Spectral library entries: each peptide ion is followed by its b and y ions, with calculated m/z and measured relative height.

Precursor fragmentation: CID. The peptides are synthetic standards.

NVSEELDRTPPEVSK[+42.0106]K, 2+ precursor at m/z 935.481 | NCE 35
m/z 301.151, Int. 2 b3;
m/z 317.218, Int. 10 y2;
m/z 404.250, Int. 23 y3;
m/z 464.261, Int. 1 y8++;
m/z 472.228, Int. 3 b8++;
m/z 503.319, Int. 19 y4;
m/z 522.751, Int. 2 b9++;
m/z 542.311, Int. 12 y9++;
m/z 559.236, Int. 13 b5;
m/z 571.278, Int. 4 b10++;
m/z 599.825, Int. 7 y10++;
m/z 619.804, Int. 5 b11++;
m/z 632.361, Int. 4 y5;
m/z 656.367, Int. 10 y11++;
m/z 672.320, Int. 10 b6;
m/z 684.326, Int. 5 b12++;
m/z 720.888, Int. 9 y12++;
m/z 729.414, Int. 16 y6;
m/z 733.860, Int. 9 b13++;
m/z 777.376, Int. 3 b14++;
m/z 785.410, Int. 15 y13++;
m/z 787.347, Int. 15 b7;
m/z 826.467, Int. 100 y7;
m/z 828.926, Int. 33 y14++;
m/z 862.429, Int. 10 b15++;
m/z 878.460, Int. 10 y15++;
m/z 943.448, Int. 25 b8;
m/z 1044.496, Int. 64 b9;
m/z 1083.616, Int. 77 y9;
m/z 1141.548, Int. 6 b10;
m/z 1198.643, Int. 11 y10;
m/z 1238.601, Int. 3 b11;
m/z 1311.727, Int. 22 y11;
m/z 1367.644, Int. 51 b12;
m/z 1440.769, Int. 11 y12;
m/z 1466.712, Int. 52 b13;
m/z 1553.744, Int. 17 b14;
m/z 1569.812, Int. 2 y13;
m/z 1656.844, Int. 8 y14;
m/z 1723.850, Int. 16 b15

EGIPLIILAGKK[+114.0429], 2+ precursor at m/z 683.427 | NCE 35
m/z 261.156, Int. 11 y1;
m/z 300.155, Int. 6 b3;
m/z 389.251, Int. 5 y2;
m/z 397.208, Int. 1 b4;
m/z 446.272, Int. 46 y3;
m/z 510.292, Int. 7 b5;
m/z 517.309, Int. 41 y4;
m/z 533.853, Int. 100 y9++;
m/z 590.395, Int. 5 y10++;
m/z 618.906, Int. 2 y11++;
m/z 623.376, Int. 19 b6;
m/z 630.393, Int. 53 y5;
m/z 736.460, Int. 13 b7;
m/z 743.477, Int. 54 y6;
m/z 849.544, Int. 11 b8;
m/z 856.561, Int. 21 y7;
m/z 920.582, Int. 17 b9;
m/z 969.646, Int. 3 y8;
m/z 977.603, Int. 3 b10;
m/z 1066.698, Int. 56 y9;
m/z 1105.698, Int. 6 b11

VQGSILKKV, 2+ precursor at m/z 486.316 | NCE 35
m/z 228.134, Int. 34 b2;
m/z 244.184, Int. 2 y4++;
m/z 246.181, Int. 18 y2;
m/z 285.156, Int. 5 b3;
m/z 300.726, Int. 1 y5++;
m/z 344.242, Int. 2 y6++;
m/z 363.729, Int. 1 b7++;
m/z 372.188, Int. 15 b4;
m/z 374.276, Int. 10 y3;
m/z 427.777, Int. 78 b8++;
m/z 436.782, Int. 95 y8++;
m/z 598.356, Int. 7 b6;
m/z 600.444, Int. 5 y5;
m/z 687.476, Int. 7 y6;
m/z 726.451, Int. 17 b7;
m/z 744.498, Int. 100 y7;
m/z 854.546, Int. 6 b8;
m/z 872.556, Int. 6 y8

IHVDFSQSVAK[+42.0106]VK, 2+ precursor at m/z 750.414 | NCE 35
m/z 246.181, Int. 2 y2;
m/z 251.150, Int. 28 b2;
m/z 350.219, Int. 26 b3;
m/z 414.206, Int. 3 b7++;
m/z 416.287, Int. 8 y3;
m/z 465.246, Int. 10 b4;
m/z 487.324, Int. 15 y4;
m/z 518.295, Int. 1 y9++;
m/z 542.775, Int. 2 b10++;
m/z 575.809, Int. 2 y10++;
m/z 586.392, Int. 6 y5;
m/z 612.314, Int. 15 b5;
m/z 625.343, Int. 3 y11++;
m/z 627.828, Int. 9 b11++;
m/z 673.424, Int. 16 y6;
m/z 677.362, Int. 5 b12++;
m/z 693.872, Int. 48 y12++;
m/z 699.346, Int. 8 b6;
m/z 801.483, Int. 9 y7;
m/z 827.405, Int. 8 b7;
m/z 888.515, Int. 34 y8;
m/z 914.437, Int. 6 b8;
m/z 1013.505, Int. 10 b9;
m/z 1035.583, Int. 27 y9;
m/z 1084.542, Int. 13 b10;
m/z 1150.610, Int. 67 y10;
m/z 1249.679, Int. 100 y11;
m/z 1254.648, Int. 16 b11;
m/z 1353.716, Int. 13 b12